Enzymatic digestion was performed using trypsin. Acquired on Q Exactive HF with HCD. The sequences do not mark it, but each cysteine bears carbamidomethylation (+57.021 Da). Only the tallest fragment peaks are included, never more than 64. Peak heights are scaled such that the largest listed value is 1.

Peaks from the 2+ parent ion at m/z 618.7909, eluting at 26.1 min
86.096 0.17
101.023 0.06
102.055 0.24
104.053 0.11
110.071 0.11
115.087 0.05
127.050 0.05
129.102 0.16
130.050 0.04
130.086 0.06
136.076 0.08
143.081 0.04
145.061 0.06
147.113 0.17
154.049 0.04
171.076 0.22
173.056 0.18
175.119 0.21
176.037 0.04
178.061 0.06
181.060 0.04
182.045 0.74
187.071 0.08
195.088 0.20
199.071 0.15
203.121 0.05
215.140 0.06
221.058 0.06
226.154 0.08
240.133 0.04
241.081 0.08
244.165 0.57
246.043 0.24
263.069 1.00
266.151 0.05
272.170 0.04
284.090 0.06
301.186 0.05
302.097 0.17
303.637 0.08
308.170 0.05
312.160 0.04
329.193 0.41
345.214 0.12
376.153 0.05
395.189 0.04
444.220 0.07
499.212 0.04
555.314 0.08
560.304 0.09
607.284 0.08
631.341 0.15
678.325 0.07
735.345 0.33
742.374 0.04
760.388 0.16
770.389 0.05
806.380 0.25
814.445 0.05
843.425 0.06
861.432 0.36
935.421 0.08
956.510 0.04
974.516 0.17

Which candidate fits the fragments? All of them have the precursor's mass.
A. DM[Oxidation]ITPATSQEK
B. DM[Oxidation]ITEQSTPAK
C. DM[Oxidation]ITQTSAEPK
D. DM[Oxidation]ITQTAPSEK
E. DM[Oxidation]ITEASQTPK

Candidate E. b and y ion matches: 6 for A, 7 for B, 7 for C, 6 for D and 10 for E.

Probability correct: 99%
Annotation: 86.10 imm L/I; 102.06 imm E; 104.05 imm M; 129.10 y1-H2O; 130.09 y1-NH3; 147.11 y1; 199.07 b2-CH4SO; 226.15 y2-H2O; 244.17 y2; 263.07 b2; 345.21 y3; 376.15 b3; 560.30 y5; 631.34 y6; 742.37 y7-H2O; 760.39 y7; 843.43 y8-H2O; 861.43 y8; 956.51 y9-H2O; 974.52 y9
Apparently also in the isolation window: DGEEAGAYDGPR, charge 2, m/z 618.76; its peaks: 173.06 b2; 175.12 y1; 272.17 y2; 302.10 b3; 329.19 y3; 444.22 y4; 607.28 y5; 678.33 y6; 735.35 y7; 806.38 y8; 935.42 y9